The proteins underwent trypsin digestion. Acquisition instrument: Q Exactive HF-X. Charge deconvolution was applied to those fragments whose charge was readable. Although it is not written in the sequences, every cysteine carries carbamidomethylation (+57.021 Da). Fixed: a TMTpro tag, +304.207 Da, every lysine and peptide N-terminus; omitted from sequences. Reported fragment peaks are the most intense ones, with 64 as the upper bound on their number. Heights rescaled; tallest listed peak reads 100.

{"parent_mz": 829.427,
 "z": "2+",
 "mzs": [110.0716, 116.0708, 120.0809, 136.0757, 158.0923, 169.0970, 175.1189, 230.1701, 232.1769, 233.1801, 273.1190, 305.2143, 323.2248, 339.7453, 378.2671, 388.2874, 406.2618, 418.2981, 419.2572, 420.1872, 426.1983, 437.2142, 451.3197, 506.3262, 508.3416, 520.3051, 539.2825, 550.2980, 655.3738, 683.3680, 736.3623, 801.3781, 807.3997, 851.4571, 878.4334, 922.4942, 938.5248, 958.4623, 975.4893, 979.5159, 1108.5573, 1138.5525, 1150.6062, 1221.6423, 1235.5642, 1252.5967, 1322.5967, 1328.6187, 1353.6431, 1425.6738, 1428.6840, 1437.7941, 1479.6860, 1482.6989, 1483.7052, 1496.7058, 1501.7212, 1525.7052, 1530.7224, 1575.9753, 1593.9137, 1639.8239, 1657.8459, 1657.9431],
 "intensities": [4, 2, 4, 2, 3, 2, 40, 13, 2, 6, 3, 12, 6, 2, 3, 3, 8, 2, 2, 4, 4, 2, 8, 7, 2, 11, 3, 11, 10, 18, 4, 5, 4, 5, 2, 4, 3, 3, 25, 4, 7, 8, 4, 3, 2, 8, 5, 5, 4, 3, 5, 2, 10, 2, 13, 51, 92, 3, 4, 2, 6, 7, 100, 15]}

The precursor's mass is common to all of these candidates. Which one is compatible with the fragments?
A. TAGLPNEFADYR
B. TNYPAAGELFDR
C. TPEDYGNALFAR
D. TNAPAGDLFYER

The answer is B, TNYPAAGELFDR.

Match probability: 99%
Assignments: Imm-F (120.08) | Imm-Y (136.08) | y1-NH3 (158.09) | y1 (175.12) | y2-NH3 (273.12) | whole tag (305.21) | a1 (378.27) | b1 (406.26) | y3-NH3 (420.19) | int PAAGE (426.20) | y3 (437.21) | b2 (520.31) | int PAAGEL (539.28) | y4 (550.30) | a3 (655.37) | b3 (683.37) | y6 (736.36) | y7 (807.40) | b5 (851.46) | y8 (878.43) | b6 (922.49) | y9-NH3 (958.46) | y9 (975.49) | b7 (979.52) | b8 (1108.56) | y10 (1138.55) | b9 (1221.64) | y11-NH3 (1235.56) | y11 (1252.60) | parent (1657.85)